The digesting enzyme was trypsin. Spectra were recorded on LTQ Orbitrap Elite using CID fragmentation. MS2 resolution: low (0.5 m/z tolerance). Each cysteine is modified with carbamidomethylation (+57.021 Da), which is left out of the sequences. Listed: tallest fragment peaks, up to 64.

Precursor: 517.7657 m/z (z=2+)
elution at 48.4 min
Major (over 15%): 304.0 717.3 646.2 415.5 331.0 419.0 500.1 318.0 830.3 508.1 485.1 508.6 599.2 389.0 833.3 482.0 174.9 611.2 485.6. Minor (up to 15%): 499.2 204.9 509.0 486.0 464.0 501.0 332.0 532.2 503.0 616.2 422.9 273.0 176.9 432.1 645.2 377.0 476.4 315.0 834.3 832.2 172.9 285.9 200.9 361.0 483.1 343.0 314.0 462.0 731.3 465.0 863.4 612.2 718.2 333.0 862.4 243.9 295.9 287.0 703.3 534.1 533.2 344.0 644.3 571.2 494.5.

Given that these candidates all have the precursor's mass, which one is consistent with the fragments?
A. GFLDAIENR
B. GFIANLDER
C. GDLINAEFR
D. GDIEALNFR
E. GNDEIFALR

B: GFIANLDER. A count of matched b and y ions gives 6 for A, 14 for B, 5 for C, 8 for D and 4 for E.

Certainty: 99%
Peaks accounted for: y1 (174.9), a2 (176.9), b2 (204.9), y2-H2O (285.9), y2 (304.0), b3 (318.0), a4 (361.0), b4 (389.0), y7++ (415.5), y3 (419.0), b5-H2O (485.1), b5 (503.0), parent-H2O++ (508.6), y4 (532.2), y4 isotope (533.2), b6-NH3 (599.2), b6 (616.2), y5 (646.2), y6 (717.3), y6 isotope (718.2), b7 (731.3), y7 (830.3), a8 (832.2)